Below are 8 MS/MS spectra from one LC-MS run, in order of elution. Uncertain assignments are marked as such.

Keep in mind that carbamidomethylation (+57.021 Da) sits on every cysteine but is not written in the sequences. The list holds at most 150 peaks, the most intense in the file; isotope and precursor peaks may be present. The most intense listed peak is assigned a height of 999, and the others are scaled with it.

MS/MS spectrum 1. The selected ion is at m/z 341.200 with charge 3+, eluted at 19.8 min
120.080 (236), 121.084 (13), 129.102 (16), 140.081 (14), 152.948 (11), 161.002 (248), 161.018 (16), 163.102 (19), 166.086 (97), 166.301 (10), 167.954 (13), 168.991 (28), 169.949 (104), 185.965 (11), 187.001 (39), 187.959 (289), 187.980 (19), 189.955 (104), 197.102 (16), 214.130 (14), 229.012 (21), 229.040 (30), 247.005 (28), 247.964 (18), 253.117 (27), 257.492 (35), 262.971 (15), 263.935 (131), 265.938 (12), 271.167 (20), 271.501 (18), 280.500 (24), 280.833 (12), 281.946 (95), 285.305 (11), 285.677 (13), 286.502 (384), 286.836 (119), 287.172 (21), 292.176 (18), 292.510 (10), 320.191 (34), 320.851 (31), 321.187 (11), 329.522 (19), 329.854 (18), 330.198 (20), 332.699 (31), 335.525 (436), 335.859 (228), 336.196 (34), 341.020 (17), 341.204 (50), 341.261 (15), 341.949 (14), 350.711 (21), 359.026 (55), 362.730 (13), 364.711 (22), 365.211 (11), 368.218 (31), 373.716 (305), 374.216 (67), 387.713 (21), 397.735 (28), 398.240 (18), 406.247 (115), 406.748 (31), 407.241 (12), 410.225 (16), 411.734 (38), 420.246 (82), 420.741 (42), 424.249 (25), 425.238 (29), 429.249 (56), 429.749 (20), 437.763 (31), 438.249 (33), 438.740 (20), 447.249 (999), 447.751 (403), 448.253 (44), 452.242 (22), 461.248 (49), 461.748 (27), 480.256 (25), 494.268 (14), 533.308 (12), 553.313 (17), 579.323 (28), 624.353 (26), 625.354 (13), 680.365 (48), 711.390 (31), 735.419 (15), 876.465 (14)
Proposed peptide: KGRTVRASF (prob. 98%)
Modified residues: none
Monoisotopic mass: 1020.5829 Da
Matched intensity: 45%
Observed mass: 1020.578 Da
Marked peaks: 120.080 (immonium F), 121.084 (immonium F isotope), 163.102 (b3-NH3++), 166.086 (y1), 214.130 (internal GR), 253.117 (y2), 335.525 (p-NH3+++), 335.859 (p-NH3+++ isotope), 336.196 (p-NH3+++ 2nd isotope), 410.225 (y7-NH3++), 420.246 (b8-NH3++), 438.249 (y8-H2O++), 438.740 (y8-NH3++), 447.249 (y8++), 447.751 (y8++ isotope), 448.253 (y8++ 2nd isotope), 480.256 (y4), 579.323 (y5), 680.365 (y6), 876.465 (y8-NH3)

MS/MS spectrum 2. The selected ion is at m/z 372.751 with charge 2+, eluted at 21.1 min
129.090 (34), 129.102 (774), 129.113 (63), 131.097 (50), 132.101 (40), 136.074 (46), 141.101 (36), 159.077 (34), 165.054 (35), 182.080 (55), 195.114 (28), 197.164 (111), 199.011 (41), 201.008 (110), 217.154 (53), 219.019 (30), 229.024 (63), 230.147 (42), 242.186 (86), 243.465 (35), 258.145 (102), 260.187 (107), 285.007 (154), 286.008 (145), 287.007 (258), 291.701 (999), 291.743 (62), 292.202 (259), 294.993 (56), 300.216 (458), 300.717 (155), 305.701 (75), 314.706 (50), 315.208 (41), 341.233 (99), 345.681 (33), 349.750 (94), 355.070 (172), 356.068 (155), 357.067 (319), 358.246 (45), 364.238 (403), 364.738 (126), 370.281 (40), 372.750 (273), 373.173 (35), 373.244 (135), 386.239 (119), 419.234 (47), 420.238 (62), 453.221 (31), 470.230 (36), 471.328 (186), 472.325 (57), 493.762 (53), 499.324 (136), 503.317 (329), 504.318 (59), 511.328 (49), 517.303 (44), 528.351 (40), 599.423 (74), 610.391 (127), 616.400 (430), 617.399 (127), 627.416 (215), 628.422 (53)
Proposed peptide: KIKTGVV (prob. 95%)
Modified residues: none
Monoisotopic mass: 743.4905 Da
Matched intensity: 33%
Observed mass: 743.487 Da
Marked peaks: 217.154 (y2), 242.186 (b2), 258.145 (internal TGV), 305.701 (b6-NH3++), 364.238 (p-NH3++), 364.738 (p-NH3++ isotope), 370.281 (b3), 372.750 (p++), 386.239 (internal KTGV), 471.328 (b4), 503.317 (y5), 504.318 (y5 isotope), 511.328 (b5-NH3), 528.351 (b5), 599.423 (a6), 610.391 (b6-NH3), 616.400 (y6), 617.399 (y6 isotope), 627.416 (b6), 628.422 (b6 isotope)

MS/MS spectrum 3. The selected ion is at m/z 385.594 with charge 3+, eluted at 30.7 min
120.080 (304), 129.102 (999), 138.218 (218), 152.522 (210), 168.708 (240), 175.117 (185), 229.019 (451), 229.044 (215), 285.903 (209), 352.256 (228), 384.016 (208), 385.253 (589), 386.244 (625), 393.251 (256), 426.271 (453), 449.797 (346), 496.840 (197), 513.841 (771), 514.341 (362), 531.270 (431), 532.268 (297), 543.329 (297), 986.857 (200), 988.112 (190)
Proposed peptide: KKLVELLRR (prob. 90%)
Modified residues: none
Monoisotopic mass: 1153.7659 Da
Matched intensity: 34%
Observed mass: 1153.760 Da
Marked peaks: 129.102 (b2++), 175.117 (y1), 393.251 (y6++), 449.797 (y7++), 513.841 (y8++), 514.341 (y8++ isotope)

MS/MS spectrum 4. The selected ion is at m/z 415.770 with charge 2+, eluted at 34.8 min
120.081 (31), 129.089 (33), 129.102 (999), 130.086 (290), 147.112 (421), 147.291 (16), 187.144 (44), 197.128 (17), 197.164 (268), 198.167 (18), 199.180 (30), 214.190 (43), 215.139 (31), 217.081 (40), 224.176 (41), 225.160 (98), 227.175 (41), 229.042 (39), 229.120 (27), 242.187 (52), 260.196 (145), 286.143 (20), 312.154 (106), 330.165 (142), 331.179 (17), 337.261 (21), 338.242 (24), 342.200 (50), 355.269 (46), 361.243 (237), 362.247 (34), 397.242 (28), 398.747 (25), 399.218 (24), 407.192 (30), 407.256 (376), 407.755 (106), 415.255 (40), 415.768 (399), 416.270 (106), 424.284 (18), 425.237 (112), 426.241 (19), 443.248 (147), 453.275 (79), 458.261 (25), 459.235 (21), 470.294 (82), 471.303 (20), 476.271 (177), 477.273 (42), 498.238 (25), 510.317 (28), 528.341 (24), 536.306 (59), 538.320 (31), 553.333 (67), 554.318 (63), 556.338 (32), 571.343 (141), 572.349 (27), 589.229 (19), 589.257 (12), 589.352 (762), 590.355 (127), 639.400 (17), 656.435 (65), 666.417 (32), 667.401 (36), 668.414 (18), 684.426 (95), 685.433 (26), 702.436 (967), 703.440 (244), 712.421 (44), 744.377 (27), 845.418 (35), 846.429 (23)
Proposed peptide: KLLDTLK (prob. 95%)
Modified residues: none
Monoisotopic mass: 829.5273 Da
Matched intensity: 85%
Observed mass: 829.525 Da
Marked peaks: 129.102 (y1-H2O), 130.086 (y1-NH3), 147.112 (y1), 187.144 (internal TL-CO), 197.128 (internal TL-H2O), 199.180 (internal LL-CO), 214.190 (a2), 215.139 (internal TL), 217.081 (internal DT), 224.176 (b2-H2O), 225.160 (b2-NH3), 227.175 (internal LL), 229.120 (internal LD), 242.187 (b2), 260.196 (y2), 312.154 (internal LDT-H2O), 330.165 (internal LDT), 337.261 (b3-H2O), 338.242 (b3-NH3), 342.200 (internal LLD), 355.269 (b3), 361.243 (y3), 362.247 (y3 isotope), 407.256 (p-NH3++), 407.755 (p-NH3++ isotope), 415.768 (p++), 416.270 (p++ isotope), 443.248 (internal LLDT), 458.261 (y4-H2O), 470.294 (b4), 476.271 (y4), 477.273 (y4 isotope), 553.333 (b5-H2O), 554.318 (b5-NH3), 571.343 (b5), 572.349 (b5 isotope), 589.352 (y5), 590.355 (y5 isotope), 656.435 (a6), 666.417 (b6-H2O), 667.401 (b6-NH3), 684.426 (b6), 685.433 (b6 isotope), 702.436 (y6), 703.440 (y6 isotope)

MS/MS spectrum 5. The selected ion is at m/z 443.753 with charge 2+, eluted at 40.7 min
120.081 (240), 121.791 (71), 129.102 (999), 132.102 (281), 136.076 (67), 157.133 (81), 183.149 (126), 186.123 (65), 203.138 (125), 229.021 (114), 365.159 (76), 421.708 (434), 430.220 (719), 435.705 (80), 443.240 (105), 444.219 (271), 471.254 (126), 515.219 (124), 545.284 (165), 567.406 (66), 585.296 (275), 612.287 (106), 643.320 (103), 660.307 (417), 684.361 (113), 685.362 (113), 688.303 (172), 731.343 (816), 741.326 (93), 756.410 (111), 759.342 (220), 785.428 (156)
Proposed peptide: KVDGANVAL (prob. 90%)
Modified residues: none
Monoisotopic mass: 885.4920 Da
Matched intensity: 13%
Observed mass: 885.491 Da
Marked peaks: 132.102 (y1), 203.138 (y2), 471.254 (b5), 585.296 (b6), 684.361 (b7)

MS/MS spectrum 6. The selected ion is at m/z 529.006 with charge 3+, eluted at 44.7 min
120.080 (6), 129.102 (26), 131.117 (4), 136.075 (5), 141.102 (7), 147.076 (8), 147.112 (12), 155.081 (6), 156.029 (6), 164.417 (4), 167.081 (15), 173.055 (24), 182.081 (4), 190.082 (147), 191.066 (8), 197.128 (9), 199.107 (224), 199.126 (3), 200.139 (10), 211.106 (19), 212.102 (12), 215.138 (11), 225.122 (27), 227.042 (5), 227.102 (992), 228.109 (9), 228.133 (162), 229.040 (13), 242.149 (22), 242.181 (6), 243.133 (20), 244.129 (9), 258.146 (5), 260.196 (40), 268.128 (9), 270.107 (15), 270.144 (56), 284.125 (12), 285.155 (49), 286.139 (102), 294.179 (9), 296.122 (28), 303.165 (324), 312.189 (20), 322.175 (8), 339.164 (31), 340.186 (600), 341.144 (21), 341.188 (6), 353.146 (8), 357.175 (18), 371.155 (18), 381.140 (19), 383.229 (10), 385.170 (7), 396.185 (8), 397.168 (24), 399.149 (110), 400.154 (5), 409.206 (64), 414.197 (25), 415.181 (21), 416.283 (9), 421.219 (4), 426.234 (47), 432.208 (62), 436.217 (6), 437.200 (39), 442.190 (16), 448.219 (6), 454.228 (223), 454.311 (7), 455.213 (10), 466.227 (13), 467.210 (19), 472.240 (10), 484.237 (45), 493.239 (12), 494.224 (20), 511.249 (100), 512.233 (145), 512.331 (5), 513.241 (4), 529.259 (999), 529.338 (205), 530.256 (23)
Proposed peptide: no peptide assigned
Observed mass: 1583.996 Da

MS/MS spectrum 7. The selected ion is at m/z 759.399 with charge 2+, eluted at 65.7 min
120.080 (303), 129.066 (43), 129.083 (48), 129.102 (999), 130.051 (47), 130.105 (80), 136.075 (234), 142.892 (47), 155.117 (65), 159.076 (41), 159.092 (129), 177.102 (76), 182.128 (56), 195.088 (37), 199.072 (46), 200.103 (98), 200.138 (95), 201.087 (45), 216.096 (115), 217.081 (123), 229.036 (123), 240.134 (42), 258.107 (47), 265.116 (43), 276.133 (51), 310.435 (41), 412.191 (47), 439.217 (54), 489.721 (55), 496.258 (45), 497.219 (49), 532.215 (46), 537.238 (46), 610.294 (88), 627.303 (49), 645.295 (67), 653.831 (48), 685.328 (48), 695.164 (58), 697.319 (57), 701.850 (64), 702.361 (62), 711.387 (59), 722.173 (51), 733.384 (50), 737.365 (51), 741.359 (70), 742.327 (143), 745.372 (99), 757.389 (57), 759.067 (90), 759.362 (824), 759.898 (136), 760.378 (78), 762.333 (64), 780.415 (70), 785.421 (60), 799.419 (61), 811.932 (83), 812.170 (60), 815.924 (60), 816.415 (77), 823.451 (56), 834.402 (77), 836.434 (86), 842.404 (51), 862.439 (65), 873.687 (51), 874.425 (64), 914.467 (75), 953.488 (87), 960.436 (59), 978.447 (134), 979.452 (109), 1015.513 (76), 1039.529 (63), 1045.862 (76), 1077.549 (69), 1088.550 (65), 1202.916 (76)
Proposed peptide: none found
Observed mass: 1516.783 Da

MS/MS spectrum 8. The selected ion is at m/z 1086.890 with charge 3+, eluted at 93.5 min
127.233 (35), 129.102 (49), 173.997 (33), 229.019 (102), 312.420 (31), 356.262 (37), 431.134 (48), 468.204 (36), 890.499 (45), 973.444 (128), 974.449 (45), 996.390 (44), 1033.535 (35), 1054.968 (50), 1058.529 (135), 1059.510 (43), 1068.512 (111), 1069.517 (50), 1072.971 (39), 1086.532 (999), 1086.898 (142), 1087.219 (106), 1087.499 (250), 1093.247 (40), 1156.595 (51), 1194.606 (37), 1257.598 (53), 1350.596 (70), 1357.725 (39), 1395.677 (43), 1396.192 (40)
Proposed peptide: unidentified
Observed mass: 3257.648 Da

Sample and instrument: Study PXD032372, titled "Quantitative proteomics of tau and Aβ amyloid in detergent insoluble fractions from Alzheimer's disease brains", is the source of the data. Organism of origin: Homo sapiens. Experimental condition: material: frontal cortex; clinical group: Alzheimer's disease. Proteins were proteolysed with Lys-N. How were the spectra acquired? On Orbitrap Eclipse, using HCD.